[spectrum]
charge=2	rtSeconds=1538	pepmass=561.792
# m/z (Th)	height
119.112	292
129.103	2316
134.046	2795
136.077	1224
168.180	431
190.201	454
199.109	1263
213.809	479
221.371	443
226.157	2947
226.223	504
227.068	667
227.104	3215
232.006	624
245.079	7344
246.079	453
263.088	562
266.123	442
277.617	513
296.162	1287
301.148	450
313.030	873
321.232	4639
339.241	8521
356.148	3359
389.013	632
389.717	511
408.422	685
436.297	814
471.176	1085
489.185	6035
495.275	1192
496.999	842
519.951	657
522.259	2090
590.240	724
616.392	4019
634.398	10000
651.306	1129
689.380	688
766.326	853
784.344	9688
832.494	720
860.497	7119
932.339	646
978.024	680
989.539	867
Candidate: KPLPPTPEED
ID confidence: 99%
Elemental formula: C50H79N11O18
Monoisotopic mass: 1121.5605 Da
Explained intensity: 83%
Cleavages seen: 7 of 9
Taxon: Homo sapiens
Order not fixed by the main ion series: K1-P2, P7-E8
Peak identities: 134.046 y1, 199.109 internal-PT, 226.157 b2, 227.104 internal-PE, 245.079 y2-H2O, 263.088 y2, 296.162 internal-PPT, 321.232 b3-H2O, 339.241 b3, 356.148 internal-PEE, 436.297 b4, 471.176 y4-H2O, 489.185 y4, 495.275 b9^2, 522.259 internal-PPTPE, 590.240 y5, 616.392 b6-H2O, 634.398 b6, 651.306 internal-PPTPEE, 766.326 y7-H2O, 784.344 y7, 860.497 b8, 989.539 b9

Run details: Sample species: Homo sapiens. The technique used to fragment the peptides was HCD.